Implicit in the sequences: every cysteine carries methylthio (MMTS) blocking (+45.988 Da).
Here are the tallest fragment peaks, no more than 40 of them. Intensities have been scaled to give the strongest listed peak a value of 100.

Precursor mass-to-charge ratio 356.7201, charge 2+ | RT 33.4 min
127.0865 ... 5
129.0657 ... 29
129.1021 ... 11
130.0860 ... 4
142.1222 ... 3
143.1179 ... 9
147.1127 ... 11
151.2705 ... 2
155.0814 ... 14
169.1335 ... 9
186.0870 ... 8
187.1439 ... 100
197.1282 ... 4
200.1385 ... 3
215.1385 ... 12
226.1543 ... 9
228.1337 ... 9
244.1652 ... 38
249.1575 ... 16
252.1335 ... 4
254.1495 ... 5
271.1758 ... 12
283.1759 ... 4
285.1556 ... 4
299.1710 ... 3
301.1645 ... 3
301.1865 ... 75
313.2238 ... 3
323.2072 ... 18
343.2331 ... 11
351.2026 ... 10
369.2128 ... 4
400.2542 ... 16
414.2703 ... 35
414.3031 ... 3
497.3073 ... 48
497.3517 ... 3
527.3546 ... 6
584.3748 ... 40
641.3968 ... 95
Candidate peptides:
#1 AGGLIGPK, 99%
Modified residues: none; Elemental formula: C32H57N9O9; Calculated monoisotopic mass: 711.4279 Da; Mass error: -3.2 ppm; Backbone bonds with an ion: 7 of 7; Measured neutral mass: 711.426 Da; Residues the ladder does not order: none
Peaks accounted for: 127.0865: internal GP-CO, 129.0657: b2, 129.1021: y1-H2O, 130.0860: y1-NH3, 147.1127: y1, 155.0814: internal GP, 186.0870: b3, 226.1543: y2-H2O, 228.1337: internal GGL, 244.1652: y2, 271.1758: a4, 283.1759: y3-H2O, 299.1710: b4, 301.1865: y3, 414.2703: y4, 527.3546: y5, 584.3748: y6, 641.3968: y7

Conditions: Sample species: Marchantia polymorpha. The peptides result from digestion with trypsin. Instrument = Orbitrap Exploris 480; fragmentation = HCD.